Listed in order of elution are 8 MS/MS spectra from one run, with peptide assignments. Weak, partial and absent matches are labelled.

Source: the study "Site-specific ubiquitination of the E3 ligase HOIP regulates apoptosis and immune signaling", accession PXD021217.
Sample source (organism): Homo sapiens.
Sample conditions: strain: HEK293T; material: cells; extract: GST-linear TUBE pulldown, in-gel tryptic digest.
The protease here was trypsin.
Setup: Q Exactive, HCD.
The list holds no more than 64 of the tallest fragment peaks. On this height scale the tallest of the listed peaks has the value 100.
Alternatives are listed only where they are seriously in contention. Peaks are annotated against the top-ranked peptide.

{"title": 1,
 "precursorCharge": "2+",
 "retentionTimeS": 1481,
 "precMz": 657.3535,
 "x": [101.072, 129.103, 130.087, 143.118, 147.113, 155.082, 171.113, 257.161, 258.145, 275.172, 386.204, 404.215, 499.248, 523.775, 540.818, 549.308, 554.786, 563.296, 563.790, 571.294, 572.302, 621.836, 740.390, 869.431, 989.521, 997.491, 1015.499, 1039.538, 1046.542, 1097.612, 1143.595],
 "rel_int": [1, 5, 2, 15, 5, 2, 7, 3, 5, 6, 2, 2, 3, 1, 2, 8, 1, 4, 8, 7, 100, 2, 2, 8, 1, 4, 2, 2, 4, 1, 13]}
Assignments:
| m/z | ion |
|---|---|
| 101.072 | immonium Q |
| 129.103 | y1-H2O+ |
| 130.087 | y1-NH3+ |
| 143.118 | a2+ |
| 147.113 | y1+ |
| 155.082 | int(PG) |
| 171.113 | b2+ |
| 257.161 | y2-H2O+ |
| 258.145 | y2-NH3+ |
| 275.172 | y2+ |
| 386.204 | y3-H2O+ |
| 404.215 | y3+ |
| 523.775 | y10++ |
| 563.296 | y11-H2O++ |
| 563.790 | y11-NH3++ |
| 572.302 | y11++ |
| 621.836 | y12++ |
| 989.521 | y9+ |
| 1039.538 | b11+ |
| 1046.542 | y10+ |
| 1143.595 | y11+ |
Rank 1: AVPGGGCRVIEQK, 90%

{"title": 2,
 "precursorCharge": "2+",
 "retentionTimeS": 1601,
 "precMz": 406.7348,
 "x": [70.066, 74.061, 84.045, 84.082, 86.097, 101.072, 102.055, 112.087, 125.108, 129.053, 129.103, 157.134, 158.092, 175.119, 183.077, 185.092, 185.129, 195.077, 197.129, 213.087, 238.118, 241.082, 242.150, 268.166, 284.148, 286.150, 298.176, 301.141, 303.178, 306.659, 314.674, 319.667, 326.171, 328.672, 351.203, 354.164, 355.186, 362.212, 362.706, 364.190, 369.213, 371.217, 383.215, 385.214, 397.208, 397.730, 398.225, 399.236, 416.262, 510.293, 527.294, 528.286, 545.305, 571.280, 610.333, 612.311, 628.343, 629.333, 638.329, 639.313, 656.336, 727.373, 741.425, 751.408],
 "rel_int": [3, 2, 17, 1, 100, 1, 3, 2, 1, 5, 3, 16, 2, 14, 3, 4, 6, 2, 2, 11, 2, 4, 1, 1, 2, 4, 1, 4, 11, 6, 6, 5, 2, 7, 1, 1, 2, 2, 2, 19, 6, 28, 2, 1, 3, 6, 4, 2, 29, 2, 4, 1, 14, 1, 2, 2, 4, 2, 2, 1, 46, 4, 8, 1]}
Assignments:
| m/z | ion |
|---|---|
| 84.045 | immonium E-H2O |
| 86.097 | immonium L/I |
| 101.072 | immonium Q |
| 102.055 | immonium E |
| 112.087 | immonium R-NH3 |
| 157.134 | a2+ |
| 158.092 | y1-NH3+ |
| 175.119 | y1+ |
| 185.092 | int(T[Dehydrated]E-CO) |
| 185.129 | b2+ |
| 195.077 | int(T[Dehydrated]E-H2O) |
| 197.129 | int(LT[Dehydrated]) |
| 213.087 | int(T[Dehydrated]E) |
| 242.150 | int(LQ) |
| 268.166 | b3+ |
| 286.150 | y2-NH3+ |
| 303.178 | y2+ |
| 314.674 | y5++ |
| 326.171 | int(LT[Dehydrated]E) |
| 362.212 | y6-H2O++ |
| 362.706 | y6-NH3++ |
| 369.213 | a4+ |
| 371.217 | y6++ |
| 397.208 | b4+ |
| 397.730 | prec-H2O++ |
| 398.225 | prec-NH3++ |
| 399.236 | y3-NH3+ |
| 416.262 | y3+ |
| 510.293 | b5+ |
| 527.294 | y4-H2O+ |
| 545.305 | y4+ |
| 610.333 | y5-H2O+ |
| 628.343 | y5+ |
| 741.425 | y6+ |
Rank 1: ALT[Dehydrated]ELQR, 85%

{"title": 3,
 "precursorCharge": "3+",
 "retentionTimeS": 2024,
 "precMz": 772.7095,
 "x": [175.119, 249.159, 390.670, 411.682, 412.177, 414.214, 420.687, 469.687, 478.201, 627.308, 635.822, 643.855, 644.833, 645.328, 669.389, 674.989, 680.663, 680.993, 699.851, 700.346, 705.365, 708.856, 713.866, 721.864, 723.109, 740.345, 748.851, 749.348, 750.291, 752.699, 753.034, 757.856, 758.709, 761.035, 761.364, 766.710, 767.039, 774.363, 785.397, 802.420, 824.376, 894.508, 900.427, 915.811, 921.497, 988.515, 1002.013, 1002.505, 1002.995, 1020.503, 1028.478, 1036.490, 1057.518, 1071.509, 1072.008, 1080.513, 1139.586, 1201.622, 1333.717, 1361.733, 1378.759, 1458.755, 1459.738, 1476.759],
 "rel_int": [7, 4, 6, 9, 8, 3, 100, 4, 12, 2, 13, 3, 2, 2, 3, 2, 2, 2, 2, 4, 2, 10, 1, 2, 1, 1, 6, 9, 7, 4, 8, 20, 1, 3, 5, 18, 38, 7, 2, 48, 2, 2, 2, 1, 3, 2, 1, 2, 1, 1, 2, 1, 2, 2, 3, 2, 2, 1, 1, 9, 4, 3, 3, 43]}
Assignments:
| m/z | ion |
|---|---|
| 175.119 | y1+ |
| 249.159 | a2+ |
| 414.214 | b3+ |
| 469.687 | y8-NH3++ |
| 478.201 | y8++ |
| 669.389 | b5+ |
| 680.663 | y18+++ |
| 680.993 | y18+++ M+1 |
| 705.365 | y6+ |
| 748.851 | b13-H2O++ |
| 749.348 | b13-NH3++ |
| 757.856 | b13++ |
| 766.710 | prec-H2O+++ |
| 767.039 | prec-NH3+++ |
| 785.397 | y7-NH3+ |
| 802.420 | y7+ |
| 824.376 | y15++ |
| 1071.509 | b19++ |
| 1072.008 | b19++ M+1 |
| 1361.733 | b12+ |
Rank 1: YLHVRPQPLAGEDPPAYQAR and a calcium ion in place of two protons (+37.947 Da), position not fixed by the fragments, 40%

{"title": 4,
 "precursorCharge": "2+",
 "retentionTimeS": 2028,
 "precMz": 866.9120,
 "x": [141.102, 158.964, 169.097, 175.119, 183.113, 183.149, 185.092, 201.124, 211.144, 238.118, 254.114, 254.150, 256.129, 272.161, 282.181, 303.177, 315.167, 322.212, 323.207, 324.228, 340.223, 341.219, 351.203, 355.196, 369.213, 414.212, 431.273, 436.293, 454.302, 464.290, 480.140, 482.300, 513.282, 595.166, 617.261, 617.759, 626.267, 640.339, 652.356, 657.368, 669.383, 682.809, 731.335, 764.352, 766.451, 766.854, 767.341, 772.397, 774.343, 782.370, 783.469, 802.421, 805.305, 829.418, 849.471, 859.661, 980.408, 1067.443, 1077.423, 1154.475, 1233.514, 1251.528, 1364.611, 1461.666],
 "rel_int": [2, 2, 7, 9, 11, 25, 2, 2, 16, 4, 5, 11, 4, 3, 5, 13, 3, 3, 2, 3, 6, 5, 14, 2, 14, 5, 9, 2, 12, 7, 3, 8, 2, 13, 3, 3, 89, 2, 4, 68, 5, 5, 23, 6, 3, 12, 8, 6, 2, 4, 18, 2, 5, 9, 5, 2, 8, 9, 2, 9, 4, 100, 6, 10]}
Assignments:
| m/z | ion |
|---|---|
| 141.102 | int(AP-CO) |
| 169.097 | int(AP) |
| 175.119 | y1+ |
| 183.113 | b2-H2O+ |
| 183.149 | int(PL-CO) |
| 185.092 | int(PS) |
| 201.124 | b2+ |
| 211.144 | int(PL) |
| 238.118 | int(SAP-H2O) |
| 254.150 | b3-H2O+ |
| 256.129 | int(SAP) |
| 272.161 | b3+ |
| 282.181 | int(APL) |
| 303.177 | y2+ |
| 341.219 | a4+ |
| 351.203 | b4-H2O+ |
| 355.196 | int(PEK) |
| 369.213 | b4+ |
| 431.273 | y3+ |
| 454.302 | a5+ |
| 464.290 | b5-H2O+ |
| 480.140 | int(PSSC[+47.9847]G) |
| 482.300 | b5+ |
| 595.166 | int(PSSC[+47.9847]GD) |
| 617.261 | y11-H2O++ |
| 617.759 | y11-NH3++ |
| 626.267 | y11++ |
| 640.339 | y5-NH3+ |
| 657.368 | y5+ |
| 682.809 | y12++ |
| 731.335 | y13++ |
| 766.854 | y14++ |
| 772.397 | y6+ |
| 829.418 | y7+ |
| 980.408 | y8+ |
| 1067.443 | y9+ |
| 1154.475 | y10+ |
| 1233.514 | y11-H2O+ |
| 1251.528 | y11+ |
| 1364.611 | y12+ |
| 1461.666 | y13+ |
Rank 1: LSAPLPSSC[+47.9847]GDPEKQR, 40%

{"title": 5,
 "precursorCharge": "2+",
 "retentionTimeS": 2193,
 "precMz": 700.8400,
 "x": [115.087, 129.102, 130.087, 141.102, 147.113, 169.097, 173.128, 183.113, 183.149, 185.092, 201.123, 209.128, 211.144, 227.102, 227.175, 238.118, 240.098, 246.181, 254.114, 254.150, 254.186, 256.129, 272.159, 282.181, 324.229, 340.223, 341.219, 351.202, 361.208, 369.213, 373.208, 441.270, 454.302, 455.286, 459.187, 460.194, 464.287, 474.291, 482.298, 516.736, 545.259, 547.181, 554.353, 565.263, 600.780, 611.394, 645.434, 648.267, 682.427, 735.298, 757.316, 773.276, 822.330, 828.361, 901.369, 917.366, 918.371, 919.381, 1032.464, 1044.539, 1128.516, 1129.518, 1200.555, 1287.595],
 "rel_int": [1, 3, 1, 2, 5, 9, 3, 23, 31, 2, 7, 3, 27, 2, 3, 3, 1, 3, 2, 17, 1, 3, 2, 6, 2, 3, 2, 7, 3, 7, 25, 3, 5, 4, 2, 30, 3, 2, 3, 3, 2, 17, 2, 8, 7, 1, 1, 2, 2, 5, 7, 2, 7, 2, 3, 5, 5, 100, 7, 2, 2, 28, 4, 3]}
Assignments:
| m/z | ion |
|---|---|
| 129.102 | y1-H2O+ |
| 130.087 | y1-NH3+ |
| 141.102 | int(AP-CO) |
| 147.113 | y1+ |
| 169.097 | int(AP) |
| 173.128 | a2+ |
| 183.113 | b2-H2O+ |
| 183.149 | int(PL-CO) |
| 185.092 | int(PS) |
| 201.123 | b2+ |
| 211.144 | int(PL) |
| 227.102 | int(PE) |
| 238.118 | int(SAP-H2O) |
| 254.150 | b3-H2O+ |
| 256.129 | int(SAP) |
| 272.159 | b3+ |
| 282.181 | int(APL) |
| 341.219 | a4+ |
| 351.202 | b4-H2O+ |
| 369.213 | b4+ |
| 373.208 | y3+ |
| 454.302 | a5+ |
| 460.194 | y9++ |
| 464.287 | b5-H2O+ |
| 482.298 | b5+ |
| 516.736 | y10++ |
| 545.259 | y5+ |
| 547.181 | int(PSSCGD) |
| 565.263 | y11++ |
| 600.780 | y12++ |
| 648.267 | y6+ |
| 735.298 | y7+ |
| 822.330 | y8+ |
| 901.369 | y9-H2O+ |
| 919.381 | y9+ |
| 1032.464 | y10+ |
| 1129.518 | y11+ |
| 1200.555 | y12+ |
| 1287.595 | y13+ |
Rank 1: LSAPLPSSCGDPEK, 90%

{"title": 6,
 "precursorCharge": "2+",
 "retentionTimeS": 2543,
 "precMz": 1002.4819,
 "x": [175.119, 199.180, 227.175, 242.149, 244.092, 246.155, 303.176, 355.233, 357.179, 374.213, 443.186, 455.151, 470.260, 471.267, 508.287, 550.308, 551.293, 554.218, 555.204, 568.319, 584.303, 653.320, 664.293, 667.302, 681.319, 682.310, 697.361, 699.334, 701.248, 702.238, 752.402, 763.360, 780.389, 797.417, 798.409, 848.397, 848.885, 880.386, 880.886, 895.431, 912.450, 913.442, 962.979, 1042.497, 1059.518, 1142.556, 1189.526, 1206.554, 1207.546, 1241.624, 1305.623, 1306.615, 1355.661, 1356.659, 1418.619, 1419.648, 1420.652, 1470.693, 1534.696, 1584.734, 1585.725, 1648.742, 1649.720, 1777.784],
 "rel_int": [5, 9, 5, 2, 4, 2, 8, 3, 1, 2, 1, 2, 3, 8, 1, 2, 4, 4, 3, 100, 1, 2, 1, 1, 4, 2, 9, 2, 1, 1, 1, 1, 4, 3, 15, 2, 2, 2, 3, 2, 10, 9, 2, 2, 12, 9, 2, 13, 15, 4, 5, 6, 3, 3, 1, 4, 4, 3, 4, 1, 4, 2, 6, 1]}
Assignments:
| m/z | ion |
|---|---|
| 175.119 | y1+ |
| 199.180 | a2+ |
| 227.175 | b2+ |
| 242.149 | int(LQ) |
| 244.092 | int(QD) |
| 246.155 | y2+ |
| 303.176 | y3+ |
| 355.233 | b3+ |
| 357.179 | int(LQD) |
| 374.213 | y4+ |
| 470.260 | b4+ |
| 471.267 | y5+ |
| 551.293 | y6-NH3+ |
| 568.319 | y6+ |
| 584.303 | b5+ |
| 653.320 | y12++ |
| 681.319 | b6-H2O+ |
| 682.310 | b6-NH3+ |
| 697.361 | y7+ |
| 699.334 | b6+ |
| 780.389 | b7-H2O+ |
| 880.386 | y16-H2O++ |
| 880.886 | y16-NH3++ |
| 895.431 | y9-NH3+ |
| 912.450 | y9+ |
| 1042.497 | y10-NH3+ |
| 1059.518 | y10+ |
| 1142.556 | y11-CH4SO+ |
| 1189.526 | b10-NH3+ |
| 1206.554 | b10+ |
| 1241.624 | y12-CH4SO+ |
| 1305.623 | y12+ |
| 1306.615 | y12+ M+1 |
| 1356.659 | y13-CH4SO+ |
| 1418.619 | b12-H2O+ |
| 1420.652 | y13+ |
| 1470.693 | y14-CH4SO+ |
| 1534.696 | y14+ |
| 1585.725 | y15-CH4SO+ |
| 1649.720 | y15+ |
| 1777.784 | y16+ |
Rank 1: LLQDNN[Deamidated]VM[Oxidation]FNTEPPAGAR, 98%

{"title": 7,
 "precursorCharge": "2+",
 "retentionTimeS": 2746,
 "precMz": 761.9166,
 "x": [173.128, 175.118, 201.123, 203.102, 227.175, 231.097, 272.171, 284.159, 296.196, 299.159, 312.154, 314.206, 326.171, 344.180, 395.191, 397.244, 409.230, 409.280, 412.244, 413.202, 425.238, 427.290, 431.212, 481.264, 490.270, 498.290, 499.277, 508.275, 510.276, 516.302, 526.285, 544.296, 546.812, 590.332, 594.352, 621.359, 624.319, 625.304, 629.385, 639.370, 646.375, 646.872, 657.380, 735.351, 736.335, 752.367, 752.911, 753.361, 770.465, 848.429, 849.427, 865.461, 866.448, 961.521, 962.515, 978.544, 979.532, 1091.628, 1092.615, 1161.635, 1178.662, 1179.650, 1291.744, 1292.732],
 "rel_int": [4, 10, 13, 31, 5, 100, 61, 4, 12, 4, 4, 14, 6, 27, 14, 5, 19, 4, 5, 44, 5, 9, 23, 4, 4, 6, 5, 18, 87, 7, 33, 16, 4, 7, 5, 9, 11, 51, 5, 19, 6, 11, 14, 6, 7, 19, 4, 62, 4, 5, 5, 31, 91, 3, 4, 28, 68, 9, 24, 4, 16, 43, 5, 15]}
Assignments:
| m/z | ion |
|---|---|
| 173.128 | int(LS-CO) |
| 175.118 | y1+ |
| 201.123 | int(LS) |
| 203.102 | a2+ |
| 227.175 | int(LL) |
| 231.097 | b2+ |
| 272.171 | y2+ |
| 296.196 | int(LSL-H2O) |
| 314.206 | int(LSL) |
| 326.171 | b3-H2O+ |
| 344.180 | b3+ |
| 409.230 | y3+ |
| 413.202 | b4-H2O+ |
| 427.290 | int(LSLL) |
| 431.212 | b4+ |
| 481.264 | y8-H2O++ |
| 490.270 | y8++ |
| 510.276 | y4+ |
| 516.302 | a5+ |
| 526.285 | b5-H2O+ |
| 544.296 | b5+ |
| 546.812 | y9++ |
| 590.332 | y10++ |
| 625.304 | y5+ |
| 629.385 | a6+ |
| 639.370 | b6-H2O+ |
| 646.872 | y11++ |
| 657.380 | b6+ |
| 735.351 | y6-H2O+ |
| 736.335 | y6-NH3+ |
| 752.911 | prec-H2O++ |
| 753.361 | y6+ |
| 770.465 | b7+ |
| 848.429 | y7-H2O+ |
| 849.427 | y7-NH3+ |
| 866.448 | y7+ |
| 961.521 | y8-H2O+ |
| 962.515 | y8-NH3+ |
| 979.532 | y8+ |
| 1092.615 | y9+ |
| 1161.635 | y10-H2O+ |
| 1179.650 | y10+ |
| 1292.732 | y11+ |
Rank 1: TELSLLLQN[Deamidated]THPR, 98%

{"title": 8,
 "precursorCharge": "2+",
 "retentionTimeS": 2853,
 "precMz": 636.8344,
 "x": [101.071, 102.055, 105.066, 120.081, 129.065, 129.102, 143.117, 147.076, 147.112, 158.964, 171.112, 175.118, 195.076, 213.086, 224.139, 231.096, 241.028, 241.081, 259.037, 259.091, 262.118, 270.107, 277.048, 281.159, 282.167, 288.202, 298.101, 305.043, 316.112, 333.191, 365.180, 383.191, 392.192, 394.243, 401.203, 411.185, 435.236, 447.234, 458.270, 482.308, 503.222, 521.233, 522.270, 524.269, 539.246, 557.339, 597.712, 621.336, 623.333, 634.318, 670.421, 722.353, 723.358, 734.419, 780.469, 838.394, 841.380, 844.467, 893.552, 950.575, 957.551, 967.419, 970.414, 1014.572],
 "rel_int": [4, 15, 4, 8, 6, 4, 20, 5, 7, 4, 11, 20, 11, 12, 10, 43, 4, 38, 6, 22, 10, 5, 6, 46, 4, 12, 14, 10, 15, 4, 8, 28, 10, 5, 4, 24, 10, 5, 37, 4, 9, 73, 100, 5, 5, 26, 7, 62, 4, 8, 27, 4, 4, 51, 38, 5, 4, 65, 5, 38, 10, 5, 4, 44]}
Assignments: nothing assigned
Rank 1: unknown